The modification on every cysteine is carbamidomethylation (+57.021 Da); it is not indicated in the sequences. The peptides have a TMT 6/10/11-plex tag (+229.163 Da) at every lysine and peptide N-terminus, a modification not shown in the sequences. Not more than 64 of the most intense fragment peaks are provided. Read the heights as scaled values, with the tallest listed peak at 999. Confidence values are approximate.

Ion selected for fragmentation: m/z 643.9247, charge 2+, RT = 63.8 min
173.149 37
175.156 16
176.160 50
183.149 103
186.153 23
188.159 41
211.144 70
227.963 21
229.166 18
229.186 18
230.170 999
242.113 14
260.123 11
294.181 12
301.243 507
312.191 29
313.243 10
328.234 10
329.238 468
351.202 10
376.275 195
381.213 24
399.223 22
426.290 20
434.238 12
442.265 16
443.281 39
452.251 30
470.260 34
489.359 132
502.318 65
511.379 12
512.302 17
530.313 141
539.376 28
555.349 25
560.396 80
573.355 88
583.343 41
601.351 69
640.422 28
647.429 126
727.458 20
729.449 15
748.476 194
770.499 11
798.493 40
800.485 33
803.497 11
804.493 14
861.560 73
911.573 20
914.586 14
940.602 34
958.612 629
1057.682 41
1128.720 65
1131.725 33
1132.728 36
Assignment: VPLTSALK
Est. probability: 99%
Could also be: none found
Precursor mass error: -2.1 ppm | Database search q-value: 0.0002 | Protein match: Calcium-transporting ATPase sarcoplasmic/endoplasmic reticulum type (SERCA, P22700) | Location: 535-542 | Taxon: Drosophila melanogaster | Precursor neutral mass: 1285.835 Da | Stretches of unproven order: none
Peak identities:
- y1, 376.28
- y2, 489.36
- y3, 560.40
- y4, 647.43
- y5, 748.48
- y6, 861.56
- y7, 958.61
- b1, 329.24
- b2, 426.29
- b3, 539.38
- b4, 640.42
- b5, 727.46
- b6, 798.49
- b7, 911.57
- y7-H2O, 940.60
- a1, 301.24
- a3, 511.38
- a6, 770.50
- PL-CO internal, 183.15
- PL internal, 211.14
- TSA-H2O internal, 242.11
- TSA internal, 260.12
- PLT-H2O internal, 294.18
- PLT internal, 312.19
- PLTS internal, 399.22
- PLTSA internal, 470.26
- PLTSAL internal, 583.34
- tag ion, 230.17

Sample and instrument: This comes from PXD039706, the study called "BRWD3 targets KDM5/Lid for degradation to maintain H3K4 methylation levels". Source species: Drosophila melanogaster. Enzymatic digestion was performed using trypsin. Data were collected with HCD fragmentation on Orbitrap Fusion.